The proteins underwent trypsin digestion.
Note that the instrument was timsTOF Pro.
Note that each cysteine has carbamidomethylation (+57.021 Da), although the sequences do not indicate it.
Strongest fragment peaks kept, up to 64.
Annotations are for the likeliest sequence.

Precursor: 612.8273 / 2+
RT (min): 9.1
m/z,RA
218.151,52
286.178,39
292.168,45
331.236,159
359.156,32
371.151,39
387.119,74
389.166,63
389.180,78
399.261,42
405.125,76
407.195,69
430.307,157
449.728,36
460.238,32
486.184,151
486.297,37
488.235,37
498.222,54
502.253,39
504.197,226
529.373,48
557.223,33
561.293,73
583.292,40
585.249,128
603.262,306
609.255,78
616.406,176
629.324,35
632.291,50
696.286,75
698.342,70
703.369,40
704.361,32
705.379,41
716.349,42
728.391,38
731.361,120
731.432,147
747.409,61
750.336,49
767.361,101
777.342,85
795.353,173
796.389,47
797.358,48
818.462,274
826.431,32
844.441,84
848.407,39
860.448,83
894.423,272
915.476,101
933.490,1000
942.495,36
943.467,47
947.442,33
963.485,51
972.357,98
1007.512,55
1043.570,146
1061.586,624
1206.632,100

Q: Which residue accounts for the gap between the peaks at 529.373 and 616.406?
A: The gap comes to 87.033. The residue that fits is serine (S), residue mass 87.032.

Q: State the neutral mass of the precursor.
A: M = (m/z − 1.00728) × 2 = 1223.640 Da.

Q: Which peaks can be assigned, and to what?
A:
218.151: y(2) +AK
331.236: y(3) +I
430.307: y(4) +V
529.373: y(5) +V
616.406: y(6) +S
731.432: y(7) +D
818.462: y(8) +S
933.490: y(9) +D
1061.586: y(10) +K
292.168: b(2) +YK
407.195: b(3) +D
609.255: b(5) +SD
696.286: b(6) +S
795.353: b(7) +V
894.423: b(8) +V
1007.512: b(9) +I
915.476: y(9)-H2O
1043.570: y(10)-H2O
389.180: b(3)-H2O
777.342: b(7)-H2O
767.361: a(7)
286.178: int SVV
389.166: int SDSV
399.261: int SVVI
405.125: int DSDS

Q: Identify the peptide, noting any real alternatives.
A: YKDSDSVVIAK 99%

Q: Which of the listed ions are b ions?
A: b2, b3, b5, b6, b7, b8 and b9.

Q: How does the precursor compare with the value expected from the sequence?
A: The m/z should be 612.8272 in theory, so the error is +0.2 ppm.

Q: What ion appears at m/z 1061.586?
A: m/z 1061.586, ion y(10), the last 10 residues (KDSDSVVIAK), charge 1+.

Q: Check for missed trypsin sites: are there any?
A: 1 missed, following K2.